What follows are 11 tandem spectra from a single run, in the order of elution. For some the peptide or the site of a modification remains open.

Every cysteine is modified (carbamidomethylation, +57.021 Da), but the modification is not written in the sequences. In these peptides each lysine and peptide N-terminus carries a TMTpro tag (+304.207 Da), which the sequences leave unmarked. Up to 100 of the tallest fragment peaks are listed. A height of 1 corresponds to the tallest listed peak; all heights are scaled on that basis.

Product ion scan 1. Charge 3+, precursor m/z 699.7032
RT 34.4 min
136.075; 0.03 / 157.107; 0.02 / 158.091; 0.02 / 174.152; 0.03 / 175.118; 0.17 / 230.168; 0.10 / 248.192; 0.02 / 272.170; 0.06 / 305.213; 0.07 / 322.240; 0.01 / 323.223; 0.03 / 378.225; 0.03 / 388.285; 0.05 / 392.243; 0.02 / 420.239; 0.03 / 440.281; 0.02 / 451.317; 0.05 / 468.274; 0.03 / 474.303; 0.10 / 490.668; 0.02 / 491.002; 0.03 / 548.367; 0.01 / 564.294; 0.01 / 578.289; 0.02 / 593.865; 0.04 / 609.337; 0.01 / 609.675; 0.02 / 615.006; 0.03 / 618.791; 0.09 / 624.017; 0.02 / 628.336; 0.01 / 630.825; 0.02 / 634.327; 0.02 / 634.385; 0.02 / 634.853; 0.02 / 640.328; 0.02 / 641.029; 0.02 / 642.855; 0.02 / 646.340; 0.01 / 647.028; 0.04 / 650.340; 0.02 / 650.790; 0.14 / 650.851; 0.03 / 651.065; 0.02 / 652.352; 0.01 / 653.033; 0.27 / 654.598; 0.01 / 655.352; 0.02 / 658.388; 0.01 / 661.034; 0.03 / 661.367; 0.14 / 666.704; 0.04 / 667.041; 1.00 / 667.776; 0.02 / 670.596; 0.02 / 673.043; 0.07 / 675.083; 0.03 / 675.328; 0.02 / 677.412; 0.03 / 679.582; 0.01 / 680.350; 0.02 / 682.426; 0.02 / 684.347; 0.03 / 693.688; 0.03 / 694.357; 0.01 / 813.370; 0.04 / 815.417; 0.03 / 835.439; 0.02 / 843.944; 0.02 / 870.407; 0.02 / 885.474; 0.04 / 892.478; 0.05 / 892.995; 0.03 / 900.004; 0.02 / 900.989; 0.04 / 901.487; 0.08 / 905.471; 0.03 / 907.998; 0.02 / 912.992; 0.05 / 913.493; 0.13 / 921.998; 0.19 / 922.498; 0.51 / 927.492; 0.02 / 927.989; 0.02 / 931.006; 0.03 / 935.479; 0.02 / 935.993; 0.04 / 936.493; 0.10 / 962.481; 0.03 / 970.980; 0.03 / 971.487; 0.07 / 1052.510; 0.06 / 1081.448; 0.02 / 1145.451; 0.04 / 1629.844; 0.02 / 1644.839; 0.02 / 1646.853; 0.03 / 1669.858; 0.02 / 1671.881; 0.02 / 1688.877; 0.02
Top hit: YSEEGLS(+79.97)PSKRR, very strong
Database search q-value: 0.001
Order taken from the database: S2-E3, L6-S7, P8-R11
What each peak is: 136.08 imm(Y), 157.11 y1-H2O, 158.09 y1-NH3, 175.12 y1, 305.21 tag ion, 440.28 a1, 468.27 b1, 474.30 y5^2, 593.87 y8-H3PO4^2, 642.86 y8^2, 658.39 y9-H3PO4^2, 667.04 prec-H3PO4^3, 684.35 b3, 815.42 y11^2, 870.41 b5, 1052.51 b7-H3PO4

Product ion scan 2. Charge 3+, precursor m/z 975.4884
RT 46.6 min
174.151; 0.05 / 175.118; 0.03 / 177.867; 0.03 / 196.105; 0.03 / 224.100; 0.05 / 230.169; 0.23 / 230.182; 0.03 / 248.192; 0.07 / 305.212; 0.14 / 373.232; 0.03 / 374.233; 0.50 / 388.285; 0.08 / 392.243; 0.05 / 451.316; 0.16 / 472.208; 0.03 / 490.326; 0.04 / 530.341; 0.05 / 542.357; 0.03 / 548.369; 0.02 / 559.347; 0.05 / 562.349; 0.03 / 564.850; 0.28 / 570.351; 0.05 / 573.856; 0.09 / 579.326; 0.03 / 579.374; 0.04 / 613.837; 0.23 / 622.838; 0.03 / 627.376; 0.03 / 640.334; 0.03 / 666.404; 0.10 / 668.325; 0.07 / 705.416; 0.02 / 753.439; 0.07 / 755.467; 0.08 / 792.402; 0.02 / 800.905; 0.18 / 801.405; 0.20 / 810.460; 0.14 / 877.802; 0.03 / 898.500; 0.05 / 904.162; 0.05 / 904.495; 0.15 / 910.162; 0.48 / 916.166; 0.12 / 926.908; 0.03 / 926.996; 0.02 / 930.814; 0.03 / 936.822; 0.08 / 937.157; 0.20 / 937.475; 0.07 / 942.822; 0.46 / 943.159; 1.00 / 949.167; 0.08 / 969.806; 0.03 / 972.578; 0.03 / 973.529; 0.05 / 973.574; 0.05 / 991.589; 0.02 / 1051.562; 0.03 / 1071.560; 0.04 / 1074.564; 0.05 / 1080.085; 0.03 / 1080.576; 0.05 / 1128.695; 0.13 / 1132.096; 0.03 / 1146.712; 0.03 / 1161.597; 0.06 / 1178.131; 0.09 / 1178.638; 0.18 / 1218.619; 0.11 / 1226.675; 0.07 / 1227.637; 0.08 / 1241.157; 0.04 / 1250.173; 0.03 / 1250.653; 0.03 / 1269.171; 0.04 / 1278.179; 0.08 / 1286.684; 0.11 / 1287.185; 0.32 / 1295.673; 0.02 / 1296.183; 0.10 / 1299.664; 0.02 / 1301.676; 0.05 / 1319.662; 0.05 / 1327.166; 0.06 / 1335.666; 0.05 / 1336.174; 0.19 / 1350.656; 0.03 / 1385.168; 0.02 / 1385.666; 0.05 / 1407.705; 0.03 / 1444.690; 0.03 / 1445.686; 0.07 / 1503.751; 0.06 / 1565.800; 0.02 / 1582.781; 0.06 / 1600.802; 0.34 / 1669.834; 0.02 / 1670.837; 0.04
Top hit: S(+79.97)PVGKS(+79.97)PPSTGSTYGSSQK, very strong
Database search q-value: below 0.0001
Taxon: Homo sapiens
Order taken from the database: P2-V3, G4-K5, P8-S9
What each peak is: 305.21 tag ion, 451.32 y1, 472.21 b1, 530.34 b5-H3PO4^2, 562.35 y2-NH3, 570.35 b3-H3PO4, 579.33 b5^2, 579.37 y2, 613.84 b6-H3PO4^2, 627.38 b4-H3PO4, 640.33 a3, 666.40 y3, 668.33 b3, 753.44 y4, 800.91 y13^2, 801.41 y13^2 M+1, 810.46 y5, 942.82 prec-H3PO4^3, 943.16 prec-H3PO4^3 M+1, 969.81 prec-NH3^3, 973.53 y6, 1051.56 y15-H3PO4^2, 1074.56 y7, 1080.09 y16-H3PO4^2, 1161.60 y8, 1178.13 y18-H3PO4^2, 1178.64 y18-H3PO4^2 M+1, 1218.62 y9, 1226.68 b6-H3PO4, 1319.66 y10, 1503.75 y12, 1582.78 y13-H2O, 1600.80 y13, 1669.83 y14-H3PO4, 1670.84 y14-H3PO4 M+1

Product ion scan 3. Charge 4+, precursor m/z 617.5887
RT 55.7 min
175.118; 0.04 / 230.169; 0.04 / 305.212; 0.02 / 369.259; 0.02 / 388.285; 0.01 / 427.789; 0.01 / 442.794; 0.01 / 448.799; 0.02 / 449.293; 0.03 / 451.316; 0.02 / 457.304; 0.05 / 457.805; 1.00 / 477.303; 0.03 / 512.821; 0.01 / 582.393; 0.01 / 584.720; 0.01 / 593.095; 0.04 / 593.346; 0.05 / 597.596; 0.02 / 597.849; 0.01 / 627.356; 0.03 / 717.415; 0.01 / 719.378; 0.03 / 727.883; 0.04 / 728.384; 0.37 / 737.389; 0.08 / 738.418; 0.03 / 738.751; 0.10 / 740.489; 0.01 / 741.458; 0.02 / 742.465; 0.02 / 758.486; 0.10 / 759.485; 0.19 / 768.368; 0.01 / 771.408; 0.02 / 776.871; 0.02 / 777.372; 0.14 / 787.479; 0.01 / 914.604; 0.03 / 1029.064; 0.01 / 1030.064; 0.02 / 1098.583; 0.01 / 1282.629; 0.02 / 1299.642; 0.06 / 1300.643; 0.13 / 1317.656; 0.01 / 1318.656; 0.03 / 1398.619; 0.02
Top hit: KFS(+79.97)AGGDSDPPLKR, very strong
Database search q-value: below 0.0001
Taxon: Homo sapiens
Order taken from the database: S3-D9, P10-K13
What each peak is: 175.12 y1, 305.21 tag ion, 369.26 b1^2, 442.79 b2^2, 449.29 y5-NH3^2, 457.81 y5^2, 477.30 b3-H3PO4^2, 512.82 b4-H3PO4^2, 593.10 prec-H3PO4^4, 593.35 prec-H3PO4^4 M+1, 627.36 b7-H3PO4^2, 728.38 b9-H3PO4^2, 740.49 internal PPLK, 768.37 b9-H2O^2, 777.37 b9^2, 914.60 y5

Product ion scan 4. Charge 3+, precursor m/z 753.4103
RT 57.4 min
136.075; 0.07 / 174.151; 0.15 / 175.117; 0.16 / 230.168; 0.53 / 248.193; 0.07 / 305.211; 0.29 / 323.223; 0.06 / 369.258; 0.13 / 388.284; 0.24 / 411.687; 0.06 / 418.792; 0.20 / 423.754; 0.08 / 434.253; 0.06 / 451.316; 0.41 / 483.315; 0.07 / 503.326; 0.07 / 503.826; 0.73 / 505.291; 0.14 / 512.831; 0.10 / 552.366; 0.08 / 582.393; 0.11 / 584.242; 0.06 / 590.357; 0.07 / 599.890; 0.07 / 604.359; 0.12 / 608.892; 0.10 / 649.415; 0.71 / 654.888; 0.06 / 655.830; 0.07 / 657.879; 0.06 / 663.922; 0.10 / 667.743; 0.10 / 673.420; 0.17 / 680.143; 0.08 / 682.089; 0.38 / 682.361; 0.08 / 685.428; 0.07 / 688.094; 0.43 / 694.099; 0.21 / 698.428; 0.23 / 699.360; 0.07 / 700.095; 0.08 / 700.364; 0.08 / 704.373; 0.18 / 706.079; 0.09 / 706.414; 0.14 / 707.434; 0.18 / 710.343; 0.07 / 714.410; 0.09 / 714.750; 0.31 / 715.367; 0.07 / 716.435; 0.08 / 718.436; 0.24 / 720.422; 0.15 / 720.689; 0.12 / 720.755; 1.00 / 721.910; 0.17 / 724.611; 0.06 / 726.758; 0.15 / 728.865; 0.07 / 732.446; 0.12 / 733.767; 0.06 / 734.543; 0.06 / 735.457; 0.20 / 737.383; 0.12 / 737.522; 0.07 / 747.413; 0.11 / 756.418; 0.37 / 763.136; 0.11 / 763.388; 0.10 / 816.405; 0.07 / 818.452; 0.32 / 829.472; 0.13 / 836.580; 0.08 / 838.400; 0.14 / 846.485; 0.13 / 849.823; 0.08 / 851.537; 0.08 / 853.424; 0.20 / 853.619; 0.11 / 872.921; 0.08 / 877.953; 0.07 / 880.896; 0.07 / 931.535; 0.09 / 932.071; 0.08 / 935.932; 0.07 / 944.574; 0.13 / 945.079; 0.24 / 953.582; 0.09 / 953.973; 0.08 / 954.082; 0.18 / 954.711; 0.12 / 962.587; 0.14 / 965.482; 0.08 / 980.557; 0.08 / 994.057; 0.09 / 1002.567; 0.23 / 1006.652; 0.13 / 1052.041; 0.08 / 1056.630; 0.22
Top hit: KVTS(+79.97)PLQS(+79.97)PTK, strong
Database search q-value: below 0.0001
Order taken from the database: T3-L6
What each peak is: 305.21 tag ion, 369.26 b1^2, 418.79 b2^2, 423.75 y5-H3PO4^2, 451.32 y1, 503.83 b4-H3PO4^2, 552.37 y2, 608.89 b6-H3PO4^2, 649.42 y3, 657.88 b6^2, 718.44 y4-H3PO4, 720.76 prec-H3PO4^3, 721.91 b7^2, 747.41 prec-H2O^3, 756.42 b8-H3PO4^2, 816.41 y4, 836.58 b2, 846.49 y5-H3PO4, 1006.65 b4-H3PO4, 1056.63 y7-H3PO4

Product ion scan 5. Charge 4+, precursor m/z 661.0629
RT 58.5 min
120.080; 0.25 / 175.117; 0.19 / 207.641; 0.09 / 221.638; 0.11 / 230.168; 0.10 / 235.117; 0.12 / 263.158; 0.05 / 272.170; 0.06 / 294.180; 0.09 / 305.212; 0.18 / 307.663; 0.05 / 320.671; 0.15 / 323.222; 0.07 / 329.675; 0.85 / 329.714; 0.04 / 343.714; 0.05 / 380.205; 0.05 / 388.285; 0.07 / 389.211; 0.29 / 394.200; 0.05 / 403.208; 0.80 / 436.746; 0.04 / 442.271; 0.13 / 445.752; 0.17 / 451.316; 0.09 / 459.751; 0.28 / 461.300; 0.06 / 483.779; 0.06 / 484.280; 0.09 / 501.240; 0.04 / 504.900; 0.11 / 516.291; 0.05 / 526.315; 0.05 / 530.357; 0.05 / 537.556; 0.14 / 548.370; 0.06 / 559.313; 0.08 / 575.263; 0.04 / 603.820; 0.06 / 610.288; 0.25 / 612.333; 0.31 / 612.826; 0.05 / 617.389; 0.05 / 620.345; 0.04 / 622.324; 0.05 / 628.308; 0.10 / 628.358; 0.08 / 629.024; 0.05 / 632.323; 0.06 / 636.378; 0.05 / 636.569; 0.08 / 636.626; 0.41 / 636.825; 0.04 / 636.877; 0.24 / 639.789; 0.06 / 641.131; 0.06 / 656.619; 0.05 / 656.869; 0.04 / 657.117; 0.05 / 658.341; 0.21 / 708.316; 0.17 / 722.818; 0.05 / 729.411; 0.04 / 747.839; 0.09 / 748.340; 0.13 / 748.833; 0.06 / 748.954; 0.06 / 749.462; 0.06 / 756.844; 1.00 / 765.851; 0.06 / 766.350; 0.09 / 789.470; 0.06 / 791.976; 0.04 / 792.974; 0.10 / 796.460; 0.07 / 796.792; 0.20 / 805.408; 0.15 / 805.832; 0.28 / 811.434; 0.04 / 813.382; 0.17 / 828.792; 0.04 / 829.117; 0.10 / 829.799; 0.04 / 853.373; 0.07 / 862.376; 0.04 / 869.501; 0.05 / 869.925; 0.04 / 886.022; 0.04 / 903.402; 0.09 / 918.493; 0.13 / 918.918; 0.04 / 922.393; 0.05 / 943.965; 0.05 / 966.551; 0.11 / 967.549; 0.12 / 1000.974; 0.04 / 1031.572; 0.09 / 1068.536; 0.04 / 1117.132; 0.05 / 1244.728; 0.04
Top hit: HTDFLLPHERAS(+79.97)QDGSGFSR, very strong
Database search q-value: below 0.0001
Taxon: Homo sapiens
Order taken from the database: T2-D3, P7-A11, Q13-D14, G15-S19
What each peak is: 120.08 imm(F), 175.12 y1, 221.64 b1^2, 235.12 internal PH, 263.16 b2-H2O^2, 305.21 tag ion, 320.67 b3-H2O^2, 329.68 b3^2, 394.20 b4-H2O^2, 403.21 b4^2, 442.27 b1, 459.75 b5^2, 516.29 b6^2, 537.56 y14^3, 575.26 y11-H3PO4^2, 610.29 y6, 636.57 prec-H3PO4^4, 636.83 prec-H3PO4^4 M+1, 639.79 y12-H3PO4^2, 658.34 b3, 708.32 y13-H3PO4^2, 756.84 y14-H3PO4^2, 805.41 b4, 805.83 y14^2, 811.43 b11^2, 813.38 y15-H3PO4^2, 853.37 y8, 862.38 y15^2, 869.93 y16-H3PO4^2, 918.49 b5, 918.92 y16^2, 922.39 y9-H3PO4, 1000.97 y18-H3PO4^2, 1031.57 b6

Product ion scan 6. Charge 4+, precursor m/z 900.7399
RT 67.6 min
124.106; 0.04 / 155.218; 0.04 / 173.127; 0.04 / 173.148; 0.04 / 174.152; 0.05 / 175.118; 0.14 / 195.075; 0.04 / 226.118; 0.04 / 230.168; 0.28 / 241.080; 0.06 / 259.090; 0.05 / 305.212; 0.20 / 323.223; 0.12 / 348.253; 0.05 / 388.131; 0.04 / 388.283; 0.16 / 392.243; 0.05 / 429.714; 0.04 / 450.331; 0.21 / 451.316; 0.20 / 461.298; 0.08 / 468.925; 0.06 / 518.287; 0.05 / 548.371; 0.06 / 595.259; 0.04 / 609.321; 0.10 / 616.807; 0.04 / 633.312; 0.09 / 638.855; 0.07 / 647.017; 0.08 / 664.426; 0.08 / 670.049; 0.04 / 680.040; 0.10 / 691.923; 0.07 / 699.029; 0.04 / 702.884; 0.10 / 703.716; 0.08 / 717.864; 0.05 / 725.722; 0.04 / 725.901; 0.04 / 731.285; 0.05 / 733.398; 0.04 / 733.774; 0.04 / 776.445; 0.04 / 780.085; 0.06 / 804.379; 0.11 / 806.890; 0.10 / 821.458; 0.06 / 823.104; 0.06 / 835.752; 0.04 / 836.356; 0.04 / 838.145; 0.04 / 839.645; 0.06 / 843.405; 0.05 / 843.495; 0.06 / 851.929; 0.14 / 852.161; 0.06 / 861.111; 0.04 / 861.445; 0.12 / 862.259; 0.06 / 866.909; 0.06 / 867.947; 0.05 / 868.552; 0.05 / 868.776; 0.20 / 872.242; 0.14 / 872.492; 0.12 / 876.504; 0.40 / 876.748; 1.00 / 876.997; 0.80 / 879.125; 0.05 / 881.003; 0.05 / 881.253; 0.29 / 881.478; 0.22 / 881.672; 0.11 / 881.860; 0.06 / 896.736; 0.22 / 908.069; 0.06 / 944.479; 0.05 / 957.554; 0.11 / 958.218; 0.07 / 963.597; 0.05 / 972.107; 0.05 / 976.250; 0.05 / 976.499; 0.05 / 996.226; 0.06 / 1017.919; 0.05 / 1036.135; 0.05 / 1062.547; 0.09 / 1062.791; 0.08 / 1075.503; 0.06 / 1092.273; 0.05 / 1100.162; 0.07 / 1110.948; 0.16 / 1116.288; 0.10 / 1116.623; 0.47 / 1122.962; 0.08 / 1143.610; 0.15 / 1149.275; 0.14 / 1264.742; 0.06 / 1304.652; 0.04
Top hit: SGSNGS(+79.97)VVSLEQQQKIEEQKK, weak or SGS(+79.97)NGSVVSLEQQQKIEEQKK, very weak
What each peak is for the first candidate: 305.21 tag ion, 392.24 b1, 451.32 y1, 518.29 b3-H2O, 633.31 b4-NH3, 691.92 y6^2, 733.77 y10^3, 843.50 y13^3, 876.50 y14^3, 908.07 y7^2, 963.60 y8-NH3^2, 972.11 y8^2, 1036.14 y9^2, 1100.16 y10^2, 1264.74 y13^2

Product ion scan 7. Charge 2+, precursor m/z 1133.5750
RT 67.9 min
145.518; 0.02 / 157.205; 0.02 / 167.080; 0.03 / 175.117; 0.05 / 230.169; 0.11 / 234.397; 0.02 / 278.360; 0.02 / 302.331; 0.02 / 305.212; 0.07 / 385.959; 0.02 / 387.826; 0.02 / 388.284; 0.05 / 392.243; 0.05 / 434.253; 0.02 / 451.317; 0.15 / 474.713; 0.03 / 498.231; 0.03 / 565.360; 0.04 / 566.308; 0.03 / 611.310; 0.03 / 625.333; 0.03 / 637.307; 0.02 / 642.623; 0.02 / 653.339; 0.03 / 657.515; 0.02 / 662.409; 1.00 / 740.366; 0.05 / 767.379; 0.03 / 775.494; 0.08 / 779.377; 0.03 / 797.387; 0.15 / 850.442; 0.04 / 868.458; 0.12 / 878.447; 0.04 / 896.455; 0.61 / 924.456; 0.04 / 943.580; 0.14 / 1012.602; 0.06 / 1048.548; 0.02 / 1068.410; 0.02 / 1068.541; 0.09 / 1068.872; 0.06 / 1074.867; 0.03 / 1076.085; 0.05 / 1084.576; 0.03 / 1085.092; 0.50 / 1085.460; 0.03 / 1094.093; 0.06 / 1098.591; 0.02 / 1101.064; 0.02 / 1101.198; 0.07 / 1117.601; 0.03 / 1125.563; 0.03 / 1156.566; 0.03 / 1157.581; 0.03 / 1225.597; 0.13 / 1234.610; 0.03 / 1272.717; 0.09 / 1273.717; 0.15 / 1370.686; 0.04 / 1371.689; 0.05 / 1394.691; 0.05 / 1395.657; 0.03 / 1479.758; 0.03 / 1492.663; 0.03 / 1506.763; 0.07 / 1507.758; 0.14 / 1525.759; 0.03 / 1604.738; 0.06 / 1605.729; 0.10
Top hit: SSSSSGVPYS(+79.97)PAIPNK, very strong
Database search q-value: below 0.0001
Order taken from the database: P8-Y9, P11-A12
What each peak is: 305.21 tag ion, 392.24 b1, 451.32 y1, 565.36 y2, 566.31 b3, 653.34 b4, 662.41 y3, 740.37 b5, 775.49 y4, 779.38 b6-H2O, 797.39 b6, 868.46 a7, 878.45 b7-H2O, 896.46 b7, 943.58 y6, 1012.60 y7-H3PO4, 1084.58 prec-H3PO4^2, 1156.57 b9, 1225.60 b10-H3PO4, 1272.72 y9-H3PO4, 1370.69 y9, 1371.69 y9 M+1, 1506.76 b13-H3PO4, 1604.74 b13, 1605.73 b13 M+1

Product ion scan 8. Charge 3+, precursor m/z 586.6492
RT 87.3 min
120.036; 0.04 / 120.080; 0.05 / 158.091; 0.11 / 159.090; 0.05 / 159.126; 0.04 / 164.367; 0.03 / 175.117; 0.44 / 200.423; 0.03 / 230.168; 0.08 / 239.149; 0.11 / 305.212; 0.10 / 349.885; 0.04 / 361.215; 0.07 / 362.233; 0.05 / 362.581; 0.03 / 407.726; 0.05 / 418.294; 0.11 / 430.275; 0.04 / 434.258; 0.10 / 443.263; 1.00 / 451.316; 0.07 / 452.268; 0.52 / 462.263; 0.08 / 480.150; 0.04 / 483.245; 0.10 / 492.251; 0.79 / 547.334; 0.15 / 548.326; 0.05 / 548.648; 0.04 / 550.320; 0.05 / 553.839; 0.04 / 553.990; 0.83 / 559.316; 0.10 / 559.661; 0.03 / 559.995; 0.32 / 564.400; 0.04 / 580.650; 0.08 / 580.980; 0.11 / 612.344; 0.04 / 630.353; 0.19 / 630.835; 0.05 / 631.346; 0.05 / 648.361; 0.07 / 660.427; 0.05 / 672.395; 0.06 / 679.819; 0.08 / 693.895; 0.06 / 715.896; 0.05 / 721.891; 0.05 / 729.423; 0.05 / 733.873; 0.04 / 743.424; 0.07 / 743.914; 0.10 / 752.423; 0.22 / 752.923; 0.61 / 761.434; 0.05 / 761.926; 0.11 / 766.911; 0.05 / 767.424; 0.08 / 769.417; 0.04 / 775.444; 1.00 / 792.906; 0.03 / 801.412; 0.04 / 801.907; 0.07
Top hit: LELDVRS(+79.97)VTSVR, very strong
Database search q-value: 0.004
Taxon: Homo sapiens
Order taken from the database: L3-D4, V5-V8, S10-V11
What each peak is: 158.09 y1-NH3, 175.12 y1, 305.21 tag ion, 361.22 y3, 418.29 b1, 443.26 y8-H3PO4^2, 462.26 y4, 483.25 y8-H2O^2, 492.25 y8^2, 547.33 b2, 550.32 b7-H3PO4^2, 553.99 prec-H3PO4^3, 580.65 prec-H2O^3, 580.98 prec-H2O^3 M+1, 630.35 y6-H3PO4, 693.90 b10-H3PO4^2, 733.87 b10-H2O^2, 743.42 b11-H3PO4^2, 775.44 b4

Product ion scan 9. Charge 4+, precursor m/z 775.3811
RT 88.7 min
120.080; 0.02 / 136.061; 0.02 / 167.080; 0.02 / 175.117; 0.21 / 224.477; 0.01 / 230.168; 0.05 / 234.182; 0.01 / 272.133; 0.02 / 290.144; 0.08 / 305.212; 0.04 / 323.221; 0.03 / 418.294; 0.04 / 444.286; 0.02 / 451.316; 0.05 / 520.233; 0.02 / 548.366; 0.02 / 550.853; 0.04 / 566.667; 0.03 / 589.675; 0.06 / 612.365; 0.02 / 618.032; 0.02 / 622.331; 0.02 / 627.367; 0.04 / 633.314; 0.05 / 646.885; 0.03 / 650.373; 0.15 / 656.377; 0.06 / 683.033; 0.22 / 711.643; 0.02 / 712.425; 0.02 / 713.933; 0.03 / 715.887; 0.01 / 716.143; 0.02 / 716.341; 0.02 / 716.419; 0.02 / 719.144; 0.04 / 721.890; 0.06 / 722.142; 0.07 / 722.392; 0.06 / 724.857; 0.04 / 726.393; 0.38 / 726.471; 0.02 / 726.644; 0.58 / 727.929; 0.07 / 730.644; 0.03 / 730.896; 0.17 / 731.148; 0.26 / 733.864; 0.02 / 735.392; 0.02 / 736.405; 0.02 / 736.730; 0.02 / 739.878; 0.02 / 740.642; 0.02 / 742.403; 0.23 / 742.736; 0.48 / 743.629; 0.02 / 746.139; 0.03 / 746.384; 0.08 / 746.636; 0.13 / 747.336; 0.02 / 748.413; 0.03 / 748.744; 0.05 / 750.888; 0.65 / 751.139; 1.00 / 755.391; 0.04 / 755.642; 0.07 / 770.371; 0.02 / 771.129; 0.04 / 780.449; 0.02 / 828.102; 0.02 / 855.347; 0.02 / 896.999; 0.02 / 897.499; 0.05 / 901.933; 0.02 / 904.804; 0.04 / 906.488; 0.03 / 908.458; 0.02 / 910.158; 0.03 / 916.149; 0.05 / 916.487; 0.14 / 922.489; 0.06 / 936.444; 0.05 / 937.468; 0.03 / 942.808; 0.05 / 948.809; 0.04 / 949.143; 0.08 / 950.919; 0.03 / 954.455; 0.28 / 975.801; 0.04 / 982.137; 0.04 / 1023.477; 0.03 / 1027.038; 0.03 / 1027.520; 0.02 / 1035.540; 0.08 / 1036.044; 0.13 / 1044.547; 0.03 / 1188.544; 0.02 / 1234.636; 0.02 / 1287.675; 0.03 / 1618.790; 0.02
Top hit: LLSQVVRPQESRS(+79.97)LS(+79.97)PSHLTEDR, weak or LLSQVVRPQES(+79.97)RSLS(+79.97)PSHLTEDR, very weak or LLS(+79.97)QVVRPQESRSLS(+79.97)PSHLTEDR, very weak
What each peak is for the first candidate: 175.12 y1, 272.13 y2-H2O, 290.14 y2, 305.21 tag ion, 418.29 b1, 520.23 y4, 550.85 b7^2, 566.67 b12^3, 622.33 b13^3, 633.31 y5, 727.93 b10^2, 750.89 prec-H3PO4^4, 751.14 prec-H3PO4^4 M+1, 770.37 y6, 771.13 prec-NH3^4, 936.44 y8-H2O, 950.92 y16-H3PO4^2, 954.46 y8, 1023.48 y9-H3PO4

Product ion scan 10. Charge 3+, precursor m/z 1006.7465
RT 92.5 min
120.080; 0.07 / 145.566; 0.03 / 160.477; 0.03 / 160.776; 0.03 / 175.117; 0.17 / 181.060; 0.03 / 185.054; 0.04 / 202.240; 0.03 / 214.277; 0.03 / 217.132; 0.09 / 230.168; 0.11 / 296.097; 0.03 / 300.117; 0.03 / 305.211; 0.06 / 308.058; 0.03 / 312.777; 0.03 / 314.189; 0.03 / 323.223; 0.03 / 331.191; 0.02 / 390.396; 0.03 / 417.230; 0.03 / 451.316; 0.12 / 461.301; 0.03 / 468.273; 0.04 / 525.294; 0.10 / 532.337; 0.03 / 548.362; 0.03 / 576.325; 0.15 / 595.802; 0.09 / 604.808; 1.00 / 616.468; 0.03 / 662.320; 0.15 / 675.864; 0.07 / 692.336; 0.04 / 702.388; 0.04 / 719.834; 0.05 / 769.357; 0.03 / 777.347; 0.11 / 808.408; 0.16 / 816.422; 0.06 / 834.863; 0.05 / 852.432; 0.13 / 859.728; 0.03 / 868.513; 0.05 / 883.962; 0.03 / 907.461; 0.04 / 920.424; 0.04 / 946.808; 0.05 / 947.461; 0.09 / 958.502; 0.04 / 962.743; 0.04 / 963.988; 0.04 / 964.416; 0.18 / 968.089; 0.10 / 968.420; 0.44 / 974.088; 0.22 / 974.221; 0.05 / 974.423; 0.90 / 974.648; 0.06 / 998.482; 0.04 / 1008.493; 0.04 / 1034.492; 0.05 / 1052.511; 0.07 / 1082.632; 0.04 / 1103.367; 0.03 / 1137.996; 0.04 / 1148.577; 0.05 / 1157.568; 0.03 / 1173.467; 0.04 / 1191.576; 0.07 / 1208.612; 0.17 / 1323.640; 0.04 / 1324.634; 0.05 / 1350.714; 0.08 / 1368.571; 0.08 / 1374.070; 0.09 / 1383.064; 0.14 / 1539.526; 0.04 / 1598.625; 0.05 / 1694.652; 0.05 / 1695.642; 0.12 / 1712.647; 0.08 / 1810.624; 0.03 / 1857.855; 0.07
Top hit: GVDFESS(+79.97)EDDDDDPFMNTSSLRR, weak or GVDFES(+79.97)SEDDDDDPFMNTSSLRR, weak
Taxon: Homo sapiens
What each peak is for the first candidate: 120.08 imm(F), 175.12 y1, 305.21 tag ion, 314.19 y2-NH3, 417.23 y7^2, 461.30 b2, 576.33 b3, 595.80 y10-H2O^2, 604.81 y10^2, 662.32 y11^2, 702.39 y6-NH3, 719.83 y12^2, 777.35 y13^2, 816.42 y7-NH3, 834.86 y14^2, 852.43 b5, 947.46 y8-NH3, 974.09 prec-H3PO4^3, 1008.49 b7-H3PO4, 1191.58 y10-NH3, 1208.61 y10, 1323.64 y11, 1324.63 y11 M+1, 1712.65 b13-H3PO4, 1810.62 b13

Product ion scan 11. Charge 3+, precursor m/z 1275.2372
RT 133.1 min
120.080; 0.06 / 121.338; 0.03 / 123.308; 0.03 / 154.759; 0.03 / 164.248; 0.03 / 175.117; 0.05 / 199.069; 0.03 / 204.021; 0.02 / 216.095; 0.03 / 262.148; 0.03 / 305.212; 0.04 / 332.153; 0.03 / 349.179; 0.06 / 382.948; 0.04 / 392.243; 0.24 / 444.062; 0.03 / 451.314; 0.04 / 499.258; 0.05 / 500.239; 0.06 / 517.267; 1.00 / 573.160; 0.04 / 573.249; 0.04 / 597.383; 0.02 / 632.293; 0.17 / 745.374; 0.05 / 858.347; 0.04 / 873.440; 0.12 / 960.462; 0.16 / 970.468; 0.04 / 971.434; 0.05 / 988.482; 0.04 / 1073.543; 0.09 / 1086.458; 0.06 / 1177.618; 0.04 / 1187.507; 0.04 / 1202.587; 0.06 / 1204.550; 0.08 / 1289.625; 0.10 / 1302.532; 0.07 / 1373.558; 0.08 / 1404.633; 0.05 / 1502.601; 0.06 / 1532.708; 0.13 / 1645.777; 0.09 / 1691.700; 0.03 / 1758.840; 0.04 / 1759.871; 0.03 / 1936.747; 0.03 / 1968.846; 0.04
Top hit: SPSS(+79.97)DLDTDAEGDDFELLDQSELSQLDPASSR, weak or SPS(+79.97)SDLDTDAEGDDFELLDQSELSQLDPASSR, weak
Taxon: Homo sapiens
What each peak is for the first candidate: 120.08 imm(F), 175.12 y1, 216.10 internal QS, 262.15 y2, 305.21 tag ion, 332.15 y3-NH3, 349.18 y3, 392.24 b1, 499.26 y5-H2O, 500.24 y5-NH3, 517.27 y5, 632.29 y6, 745.37 y7, 858.35 b5, 873.44 y8, 960.46 y9, 971.43 b6, 988.48 b7-H3PO4, 1073.54 y10, 1086.46 b7, 1187.51 b8, 1202.59 y11, 1204.55 b9-H3PO4, 1289.63 y12, 1302.53 b9, 1373.56 b10, 1404.63 b11-H3PO4, 1502.60 b11, 1532.71 y14, 1645.78 y15, 1691.70 b14-H3PO4, 1936.75 b15

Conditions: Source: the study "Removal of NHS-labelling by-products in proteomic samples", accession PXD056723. The study's record names Homo sapiens and Bos taurus. The sample: strain: Expi293; material: cell line tryptic peptides; treatment: pooled quench conditions; extract: phosphopeptide enriched (Zr IMAC); pooled channels: Tris, hydroxylamine, methylamine quench. Proteins were proteolysed with trypsin. Spectra from Orbitrap Ascend, fragmentation method HCD.